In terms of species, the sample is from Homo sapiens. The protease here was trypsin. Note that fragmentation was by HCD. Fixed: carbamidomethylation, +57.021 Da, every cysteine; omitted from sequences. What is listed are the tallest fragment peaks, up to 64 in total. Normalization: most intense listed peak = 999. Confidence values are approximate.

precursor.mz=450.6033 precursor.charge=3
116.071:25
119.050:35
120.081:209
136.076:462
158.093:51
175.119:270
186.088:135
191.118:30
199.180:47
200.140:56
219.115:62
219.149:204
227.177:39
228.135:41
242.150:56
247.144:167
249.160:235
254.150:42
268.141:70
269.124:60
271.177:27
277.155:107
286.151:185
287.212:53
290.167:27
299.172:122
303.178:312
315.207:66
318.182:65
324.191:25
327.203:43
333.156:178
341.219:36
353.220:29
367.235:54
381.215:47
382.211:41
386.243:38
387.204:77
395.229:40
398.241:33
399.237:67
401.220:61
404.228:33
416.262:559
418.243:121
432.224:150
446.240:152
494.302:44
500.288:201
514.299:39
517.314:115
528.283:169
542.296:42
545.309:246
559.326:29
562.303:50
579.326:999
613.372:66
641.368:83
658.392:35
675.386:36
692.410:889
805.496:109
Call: VFANILLYIQR (0.99)
Mods: none | Elemental formula: C65H104N16O15 | Monoisotopic mass: 1348.7867 Da | Mass error: +1.0 ppm | Protein's organism: Homo sapiens | Observed mass: 1348.788 Da
Peak identities: {"120.081": "immonium F", "136.076": "immonium Y", "158.093": "y1-NH3", "175.119": "y1", "186.088": "internal AN", "191.118": "internal FA-CO", "199.180": "internal IL-CO", "200.140": "internal NI-CO", "219.115": "internal FA", "219.149": "a2", "227.177": "internal IL", "228.135": "internal NI", "242.150": "internal IQ", "247.144": "b2", "249.160": "internal LY-CO", "277.155": "internal LY", "286.151": "y2-NH3", "290.167": "y4²⁺", "299.172": "internal ANI", "303.178": "y2", "318.182": "b3", "333.156": "internal FAN", "341.219": "internal NIL", "399.237": "y3-NH3", "404.228": "a4", "416.262": "y3", "432.224": "b4", "446.240": "internal FANI", "517.314": "a5", "528.283": "b5-NH3", "545.309": "b5", "562.303": "y4-NH3", "579.326": "y4", "641.368": "b6-NH3", "658.392": "b6", "675.386": "y5-NH3", "692.410": "y5", "805.496": "y6"}